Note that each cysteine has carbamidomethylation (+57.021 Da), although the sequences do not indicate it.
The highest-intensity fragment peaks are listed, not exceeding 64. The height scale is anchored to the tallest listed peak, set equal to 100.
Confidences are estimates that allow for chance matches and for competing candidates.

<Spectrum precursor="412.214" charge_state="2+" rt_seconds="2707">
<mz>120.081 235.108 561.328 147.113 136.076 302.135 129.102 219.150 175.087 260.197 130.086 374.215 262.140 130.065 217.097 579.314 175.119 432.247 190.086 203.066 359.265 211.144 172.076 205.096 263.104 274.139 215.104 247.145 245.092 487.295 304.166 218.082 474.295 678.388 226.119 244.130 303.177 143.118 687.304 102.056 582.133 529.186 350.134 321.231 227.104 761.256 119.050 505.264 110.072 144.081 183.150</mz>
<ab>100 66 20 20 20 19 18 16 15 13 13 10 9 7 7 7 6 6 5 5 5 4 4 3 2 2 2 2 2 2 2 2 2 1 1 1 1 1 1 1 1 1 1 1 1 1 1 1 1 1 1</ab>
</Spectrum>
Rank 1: DFSDVLK
Estimated confidence: very likely
Not ruled out: -
Mods: none | Molecular formula: C37H58N8O13 | Theoretical neutral mass: 822.4123 Da | Intensity explained: 66% | Cleavages seen: 5 of 6
Labelled peaks: 120.081 (immonium F), 129.102 (y1-H2O), 130.086 (y1-NH3), 147.113 (y1), 203.066 (internal SD), 215.104 (internal DV), 235.108 (a2), 245.092 (b2-H2O), 260.197 (y2), 263.104 (b2), 302.135 (internal SDV), 350.134 (b3), 359.265 (y3), 474.295 (y4), 561.328 (y5)

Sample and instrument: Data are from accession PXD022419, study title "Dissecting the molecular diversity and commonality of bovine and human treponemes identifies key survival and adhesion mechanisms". Conditions of this sample: organism: Treponema pedis; material: cell pellet. Cleavage enzyme: trypsin. For these measurements the instrument was Q Exactive.